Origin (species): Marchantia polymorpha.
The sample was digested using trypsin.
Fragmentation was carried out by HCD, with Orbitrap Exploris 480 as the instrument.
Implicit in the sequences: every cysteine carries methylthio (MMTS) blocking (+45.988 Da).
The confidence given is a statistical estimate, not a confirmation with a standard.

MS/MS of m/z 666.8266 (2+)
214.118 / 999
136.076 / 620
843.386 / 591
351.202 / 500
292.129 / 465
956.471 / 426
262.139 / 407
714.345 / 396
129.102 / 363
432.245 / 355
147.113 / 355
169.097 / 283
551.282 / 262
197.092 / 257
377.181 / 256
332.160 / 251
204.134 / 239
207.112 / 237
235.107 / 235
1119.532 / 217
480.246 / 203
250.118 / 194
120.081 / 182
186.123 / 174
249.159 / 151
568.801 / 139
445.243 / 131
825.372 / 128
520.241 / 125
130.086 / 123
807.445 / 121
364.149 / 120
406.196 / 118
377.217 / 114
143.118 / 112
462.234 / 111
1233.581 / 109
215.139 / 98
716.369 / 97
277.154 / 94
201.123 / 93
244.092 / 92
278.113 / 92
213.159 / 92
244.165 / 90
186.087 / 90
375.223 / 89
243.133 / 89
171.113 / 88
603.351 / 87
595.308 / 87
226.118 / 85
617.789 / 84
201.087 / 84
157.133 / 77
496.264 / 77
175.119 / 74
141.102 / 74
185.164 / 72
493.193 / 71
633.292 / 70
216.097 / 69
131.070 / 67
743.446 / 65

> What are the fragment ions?
147.113 is y1, 204.134 is y2, 351.202 is y3, 480.246 is y4, 551.282 is y5, 714.345 is y6, 843.386 is y7, 956.471 is y8, 1119.532 is y9, 1233.581 is y10, 214.118 is b2, 377.181 is b3, 129.102 is y1-H2O, 130.086 is y1-NH3, 462.234 is y4-H2O, 825.372 is y7-H2O, 197.092 is b2-NH3, 186.123 is a2, 201.087 is int(AE), 207.112 is int(YA-CO), 215.139 is int(LE-CO), 235.107 is int(YA), 243.133 is int(LE), 249.159 is int(YL-CO), 250.118 is int(NY-CO), 277.154 is int(YL), 278.113 is int(NY), 364.149 is int(EYA), 406.196 is int(YLE), 493.193 is int(EYAE), 520.241 is int(NYLE), 120.081 is immonium F, 136.076 is immonium Y

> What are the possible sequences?
VNYLEYAEFGK
How sure: confident

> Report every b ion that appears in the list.
b2 and b3.

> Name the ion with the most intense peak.
Ion b2 is the peak at m/z 214.118: the first 2 residues (VN), charge 1+.